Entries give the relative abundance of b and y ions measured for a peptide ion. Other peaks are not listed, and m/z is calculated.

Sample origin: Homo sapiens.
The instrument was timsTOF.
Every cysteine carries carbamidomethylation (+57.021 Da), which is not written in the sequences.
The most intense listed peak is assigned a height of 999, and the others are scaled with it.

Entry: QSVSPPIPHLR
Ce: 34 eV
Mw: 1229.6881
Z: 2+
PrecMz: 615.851
msms:
  - mass: 315.1663
    int: 730
    annotation: "b(3)"
  - mass: 402.1983
    int: 569
    annotation: "b(4)"
  - mass: 522.3147
    int: 687
    annotation: "y(4)"
  - mass: 732.4515
    int: 408
    annotation: "y(6)"
  - mass: 829.5043
    int: 634
    annotation: "y(7)"
  - mass: 916.5363
    int: 999
    annotation: "y(8)"
  - mass: 1015.6047
    int: 258
    annotation: "y(9)"
  - mass: 1102.6367
    int: 97
    annotation: "y(10)"

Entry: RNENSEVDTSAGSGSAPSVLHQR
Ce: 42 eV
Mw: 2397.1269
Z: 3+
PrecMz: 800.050
msms:
  - mass: 418.7405
    int: 323
    annotation: "y(7)(2+)"
  - mass: 440.2365
    int: 538
    annotation: "y(3)"
  - mass: 472.7070
    int: 638
    annotation: "b(8)(2+)"
  - mass: 553.3205
    int: 295
    annotation: "y(4)"
  - mass: 601.2689
    int: 304
    annotation: "b(5)"
  - mass: 602.2654
    int: 619
    annotation: "b(11)(2+)"
  - mass: 730.3115
    int: 471
    annotation: "b(6)"
  - mass: 739.4210
    int: 205
    annotation: "y(6)"
  - mass: 829.3799
    int: 433
    annotation: "b(7)"
  - mass: 830.3639
    int: 547
    annotation: "b(17)(2+)"
  - mass: 836.4737
    int: 999
    annotation: "y(7)"
  - mass: 907.5108
    int: 266
    annotation: "y(8)"
  - mass: 1051.5643
    int: 143
    annotation: "y(10)"
  - mass: 1195.6178
    int: 414
    annotation: "y(12)"
  - mass: 1203.5237
    int: 95
    annotation: "b(11)"
  - mass: 1353.6870
    int: 252
    annotation: "y(14)"
  - mass: 1562.6677
    int: 271
    annotation: "b(16)"

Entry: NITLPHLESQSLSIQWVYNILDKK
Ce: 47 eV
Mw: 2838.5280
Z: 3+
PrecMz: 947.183
msms:
  - mass: 338.6925
    int: 999
    annotation: "b(6)(2+)"
  - mass: 496.7924
    int: 920
    annotation: "y(8)(2+)"
  - mass: 616.4028
    int: 561
    annotation: "y(5)"
  - mass: 676.3777
    int: 573
    annotation: "b(6)"
  - mass: 710.4034
    int: 819
    annotation: "y(11)(2+)"
  - mass: 730.4457
    int: 909
    annotation: "y(6)"
  - mass: 753.9194
    int: 831
    annotation: "y(12)(2+)"
  - mass: 893.5091
    int: 270
    annotation: "y(7)"
  - mass: 992.5775
    int: 471
    annotation: "y(8)"
  - mass: 1178.6569
    int: 337
    annotation: "y(9)"
  - mass: 1199.6418
    int: 415
    annotation: "y(20)(2+)"
  - mass: 1333.7111
    int: 270
    annotation: "b(12)"
  - mass: 1420.7430
    int: 236
    annotation: "b(13)"

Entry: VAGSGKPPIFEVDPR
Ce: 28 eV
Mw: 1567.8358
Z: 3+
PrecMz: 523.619
msms:
  - mass: 272.1717
    int: 360
    annotation: "y(2)"
  - mass: 535.2875
    int: 328
    annotation: "y(9)(2+)"
  - mass: 615.3097
    int: 104
    annotation: "y(5)"
  - mass: 699.8724
    int: 999
    annotation: "y(13)(2+)"
  - mass: 735.3910
    int: 360
    annotation: "y(14)(2+)"
  - mass: 762.3781
    int: 349
    annotation: "y(6)"
  - mass: 875.4622
    int: 279
    annotation: "y(7)"
  - mass: 972.5149
    int: 197
    annotation: "y(8)"
  - mass: 1069.5676
    int: 311
    annotation: "y(9)"
  - mass: 1254.6841
    int: 268
    annotation: "y(11)"

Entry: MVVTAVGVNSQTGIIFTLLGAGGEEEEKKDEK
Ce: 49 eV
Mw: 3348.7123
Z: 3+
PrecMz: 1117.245
msms:
  - mass: 330.1846
    int: 999
    annotation: "b(3)"
  - mass: 431.2323
    int: 868
    annotation: "b(4)"
  - mass: 502.2694
    int: 476
    annotation: "b(5)"
  - mass: 519.2773
    int: 701
    annotation: "y(4)"
  - mass: 601.3378
    int: 856
    annotation: "b(6)"
  - mass: 647.3723
    int: 297
    annotation: "y(5)"
  - mass: 658.3593
    int: 833
    annotation: "b(7)"
  - mass: 757.4277
    int: 678
    annotation: "b(8)"
  - mass: 1297.1532
    int: 547
    annotation: "y(24)(2+)"
  - mass: 1375.1981
    int: 868
    annotation: "y(26)(2+)"
  - mass: 1424.7324
    int: 583
    annotation: "y(27)(2+)"

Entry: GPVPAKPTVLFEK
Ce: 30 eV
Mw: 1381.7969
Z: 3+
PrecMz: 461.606
msms:
  - mass: 276.1554
    int: 875
    annotation: "y(2)"
  - mass: 423.2238
    int: 511
    annotation: "y(3)"
  - mass: 536.3079
    int: 534
    annotation: "y(4)"
  - mass: 565.3344
    int: 999
    annotation: "y(10)(2+)"
  - mass: 635.3763
    int: 465
    annotation: "y(5)"
  - mass: 736.4240
    int: 658
    annotation: "y(6)"
  - mass: 833.4767
    int: 681
    annotation: "y(7)"
  - mass: 960.5877
    int: 472
    annotation: "b(10)"
  - mass: 961.5717
    int: 496
    annotation: "y(8)"

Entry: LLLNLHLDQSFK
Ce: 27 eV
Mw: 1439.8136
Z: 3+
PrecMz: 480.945
msms:
  - mass: 294.1812
    int: 316
    annotation: "y(2)"
  - mass: 437.7245
    int: 398
    annotation: "y(7)(2+)"
  - mass: 509.2718
    int: 645
    annotation: "y(4)"
  - mass: 551.2880
    int: 708
    annotation: "y(9)(2+)"
  - mass: 607.8300
    int: 999
    annotation: "y(10)(2+)"
  - mass: 624.2988
    int: 961
    annotation: "y(5)"
  - mass: 664.3721
    int: 500
    annotation: "y(11)(2+)"
  - mass: 704.4454
    int: 228
    annotation: "b(6)"
  - mass: 737.3828
    int: 379
    annotation: "y(6)"
  - mass: 874.4418
    int: 303
    annotation: "y(7)"
  - mass: 987.5258
    int: 367
    annotation: "y(8)"

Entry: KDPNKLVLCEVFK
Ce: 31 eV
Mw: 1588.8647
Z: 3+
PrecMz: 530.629
msms:
  - mass: 294.1812
    int: 522
    annotation: "y(2)"
  - mass: 393.2496
    int: 370
    annotation: "y(3)"
  - mass: 398.2071
    int: 536
    annotation: "y(6)(2+)"
  - mass: 455.2249
    int: 556
    annotation: "b(4)"
  - mass: 504.2834
    int: 324
    annotation: "y(8)(2+)"
  - mass: 522.2922
    int: 496
    annotation: "y(4)"
  - mass: 534.7972
    int: 430
    annotation: "b(9)(2+)"
  - mass: 568.3308
    int: 509
    annotation: "y(9)(2+)"
  - mass: 583.3198
    int: 463
    annotation: "b(5)"
  - mass: 599.3184
    int: 542
    annotation: "b(10)(2+)"
  - mass: 648.8527
    int: 73
    annotation: "b(11)(2+)"
  - mass: 673.8787
    int: 364
    annotation: "y(11)(2+)"
  - mass: 682.3229
    int: 589
    annotation: "y(5)"
  - mass: 696.4039
    int: 655
    annotation: "b(6)"
  - mass: 731.3922
    int: 443
    annotation: "y(12)(2+)"
  - mass: 795.4069
    int: 999
    annotation: "y(6)"
  - mass: 894.4753
    int: 622
    annotation: "y(7)"
  - mass: 1007.5594
    int: 205
    annotation: "y(8)"

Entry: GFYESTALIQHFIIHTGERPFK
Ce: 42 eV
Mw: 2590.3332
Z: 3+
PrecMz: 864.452
msms:
  - mass: 368.1605
    int: 881
    annotation: "b(3)"
  - mass: 486.2565
    int: 653
    annotation: "y(8)(2+)"
  - mass: 497.2031
    int: 401
    annotation: "b(4)"
  - mass: 547.3351
    int: 291
    annotation: "y(4)"
  - mass: 584.2351
    int: 102
    annotation: "b(5)"
  - mass: 624.3064
    int: 551
    annotation: "b(11)(2+)"
  - mass: 685.2828
    int: 606
    annotation: "b(6)"
  - mass: 733.3992
    int: 385
    annotation: "y(6)"
  - mass: 741.4042
    int: 590
    annotation: "y(12)(2+)"
  - mass: 756.3199
    int: 480
    annotation: "b(7)"
  - mass: 805.4335
    int: 189
    annotation: "y(13)(2+)"
  - mass: 834.4468
    int: 275
    annotation: "y(7)"
  - mass: 861.9756
    int: 999
    annotation: "y(14)(2+)"
  - mass: 869.4040
    int: 378
    annotation: "b(8)"
  - mass: 918.5176
    int: 488
    annotation: "y(15)(2+)"
  - mass: 954.0361
    int: 653
    annotation: "y(16)(2+)"
  - mass: 958.4887
    int: 913
    annotation: "b(17)(2+)"
  - mass: 971.5057
    int: 252
    annotation: "y(8)"
  - mass: 1004.5600
    int: 511
    annotation: "y(17)(2+)"
  - mass: 1048.0760
    int: 315
    annotation: "y(18)(2+)"
  - mass: 1084.5898
    int: 959
    annotation: "y(9)"
  - mass: 1101.0605
    int: 669
    annotation: "b(19)(2+)"
  - mass: 1112.5973
    int: 708
    annotation: "y(19)(2+)"
  - mass: 1194.1289
    int: 582
    annotation: "y(20)(2+)"

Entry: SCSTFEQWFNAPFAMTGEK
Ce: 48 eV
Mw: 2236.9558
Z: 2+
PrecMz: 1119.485
msms:
  - mass: 434.2245
    int: 420
    annotation: "y(4)"
  - mass: 436.1497
    int: 355
    annotation: "b(4)"
  - mass: 565.2650
    int: 355
    annotation: "y(5)"
  - mass: 712.2607
    int: 467
    annotation: "b(6)"
  - mass: 840.3193
    int: 514
    annotation: "b(7)"
  - mass: 880.4233
    int: 355
    annotation: "y(8)"
  - mass: 951.4604
    int: 999
    annotation: "y(9)"
  - mass: 1026.3986
    int: 579
    annotation: "b(8)"
  - mass: 1065.5034
    int: 579
    annotation: "y(10)"
  - mass: 1212.5718
    int: 327
    annotation: "y(11)"
  - mass: 1358.5470
    int: 233
    annotation: "b(11)"
  - mass: 1398.6511
    int: 364
    annotation: "y(12)"

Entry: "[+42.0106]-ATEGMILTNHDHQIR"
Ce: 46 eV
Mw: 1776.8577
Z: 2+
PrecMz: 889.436
msms:
  - mass: 401.1667
    int: 982
    annotation: "b(4)"
  - mass: 553.3205
    int: 666
    annotation: "y(4)"
  - mass: 645.2913
    int: 441
    annotation: "b(6)"
  - mass: 668.3475
    int: 999
    annotation: "y(5)"
  - mass: 805.4064
    int: 458
    annotation: "y(6)"
  - mass: 919.4493
    int: 566
    annotation: "y(7)"
  - mass: 1133.5811
    int: 375
    annotation: "y(9)"
  - mass: 1246.6650
    int: 599
    annotation: "y(10)"
  - mass: 1490.6693
    int: 150
    annotation: "b(13)"

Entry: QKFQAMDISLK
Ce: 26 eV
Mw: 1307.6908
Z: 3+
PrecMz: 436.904
msms:
  - mass: 347.2289
    int: 353
    annotation: "y(3)"
  - mass: 353.6938
    int: 444
    annotation: "y(6)(2+)"
  - mass: 367.6863
    int: 179
    annotation: "b(6)(2+)"
  - mass: 425.1998
    int: 999
    annotation: "b(7)(2+)"
  - mass: 460.3130
    int: 190
    annotation: "y(4)"
  - mass: 481.7419
    int: 266
    annotation: "b(8)(2+)"
  - mass: 581.7999
    int: 334
    annotation: "b(10)(2+)"
  - mass: 603.3250
    int: 330
    annotation: "b(5)"
  - mass: 706.3804
    int: 239
    annotation: "y(6)"
  - mass: 734.3654
    int: 118
    annotation: "b(6)"
  - mass: 849.3923
    int: 494
    annotation: "b(7)"

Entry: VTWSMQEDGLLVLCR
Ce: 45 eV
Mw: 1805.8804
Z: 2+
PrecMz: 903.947
msms:
  - mass: 448.2337
    int: 451
    annotation: "y(3)"
  - mass: 547.3021
    int: 707
    annotation: "y(4)"
  - mass: 660.3862
    int: 877
    annotation: "y(5)"
  - mass: 733.3338
    int: 731
    annotation: "b(6)"
  - mass: 773.4702
    int: 999
    annotation: "y(6)"
  - mass: 862.3763
    int: 110
    annotation: "b(7)"
  - mass: 945.5186
    int: 719
    annotation: "y(8)"

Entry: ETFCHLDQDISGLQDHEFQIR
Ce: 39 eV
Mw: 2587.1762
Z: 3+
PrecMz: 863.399
msms:
  - mass: 416.2616
    int: 618
    annotation: "y(3)"
  - mass: 563.3300
    int: 590
    annotation: "y(4)"
  - mass: 573.7297
    int: 534
    annotation: "b(9)(2+)"
  - mass: 675.2555
    int: 270
    annotation: "b(5)"
  - mass: 692.3726
    int: 375
    annotation: "y(5)"
  - mass: 721.8730
    int: 749
    annotation: "y(12)(2+)"
  - mass: 822.8698
    int: 430
    annotation: "b(14)(2+)"
  - mass: 829.4315
    int: 76
    annotation: "y(6)"
  - mass: 843.4157
    int: 999
    annotation: "y(14)(2+)"
  - mass: 900.9292
    int: 375
    annotation: "y(15)(2+)"
  - mass: 903.3665
    int: 402
    annotation: "b(7)"
  - mass: 944.4584
    int: 340
    annotation: "y(7)"
  - mass: 1026.0007
    int: 319
    annotation: "y(17)(2+)"
  - mass: 1106.0160
    int: 69
    annotation: "y(18)(2+)"
  - mass: 1207.5396
    int: 347
    annotation: "b(20)(2+)"